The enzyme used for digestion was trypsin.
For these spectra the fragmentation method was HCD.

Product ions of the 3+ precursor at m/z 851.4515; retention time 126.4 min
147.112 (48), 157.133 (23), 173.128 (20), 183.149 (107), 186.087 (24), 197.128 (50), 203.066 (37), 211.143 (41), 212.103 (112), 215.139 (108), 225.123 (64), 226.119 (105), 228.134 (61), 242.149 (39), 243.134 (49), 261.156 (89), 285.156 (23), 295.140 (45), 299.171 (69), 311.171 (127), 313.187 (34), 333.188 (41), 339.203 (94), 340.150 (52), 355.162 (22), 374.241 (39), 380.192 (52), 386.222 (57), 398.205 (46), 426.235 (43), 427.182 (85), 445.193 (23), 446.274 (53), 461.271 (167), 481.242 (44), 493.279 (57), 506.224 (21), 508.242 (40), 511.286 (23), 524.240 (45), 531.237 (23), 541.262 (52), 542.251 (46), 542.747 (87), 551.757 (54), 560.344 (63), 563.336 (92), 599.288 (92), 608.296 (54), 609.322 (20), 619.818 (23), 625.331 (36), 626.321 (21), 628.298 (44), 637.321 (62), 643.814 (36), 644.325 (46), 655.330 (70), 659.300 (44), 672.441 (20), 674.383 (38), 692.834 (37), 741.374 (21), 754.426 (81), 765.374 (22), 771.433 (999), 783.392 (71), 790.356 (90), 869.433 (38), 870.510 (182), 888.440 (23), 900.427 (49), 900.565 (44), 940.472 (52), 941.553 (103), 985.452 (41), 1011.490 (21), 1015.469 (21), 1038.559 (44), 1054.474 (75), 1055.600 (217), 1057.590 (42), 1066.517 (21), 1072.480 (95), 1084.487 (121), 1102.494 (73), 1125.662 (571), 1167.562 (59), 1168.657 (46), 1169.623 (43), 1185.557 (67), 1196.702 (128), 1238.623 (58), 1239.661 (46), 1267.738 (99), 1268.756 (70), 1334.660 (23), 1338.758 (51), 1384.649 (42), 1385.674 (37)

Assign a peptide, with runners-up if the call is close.
1. ELDSPIQSDSIQALNAVPNVSINK - high

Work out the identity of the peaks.
- 147.11: y1
- 183.15: int(PI-28)
- 186.09: int(NA)
- 197.13: int(VP)
- 203.07: int(DS)
- 211.14: int(PI)
- 212.10: int(PN)
- 215.14: a2
- 225.12: b2-18
- 228.13: int(LN)
- 242.15: int(IQ)
- 243.13: b2
- 261.16: y2
- 285.16: int(NAV)
- 299.17: int(ALN)
- 311.17: int(VPN)
- 313.19: int(IQA)
- 339.20: int(PIQ)
- 340.15: b3-18
- 374.24: y3
- 386.22: y7^2
- 398.21: int(PNVS)
- 426.24: int(SPIQ)
- 427.18: b4-18
- 445.19: b4
- 461.27: y4
- 511.29: int(PNVSI)
- 524.24: b5-18
- 541.26: int(PIQSD)
- 542.25: b5
- 560.34: y5
- 625.33: int(PNVSIN)
- 628.30: int(PIQSDS)
- 637.32: b6-18
- 655.33: b6
- 674.38: y6
- 765.37: b7-18
- 771.43: y7
- 783.39: b7
- 870.51: y8
- 941.55: y9
- 985.45: b9
- 1038.56: y10-17
- 1054.47: b10-18
- 1055.60: y10
- 1072.48: b10
- 1167.56: b11-18
- 1168.66: y11
- 1185.56: b11
- 1384.65: b13

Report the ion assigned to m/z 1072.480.
The ion b10 accounts for m/z 1072.480: the first 10 residues (ELDSPIQSDS), charge 1+.

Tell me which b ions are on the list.
b2, b4, b5, b6, b7, b9, b10, b11 and b13.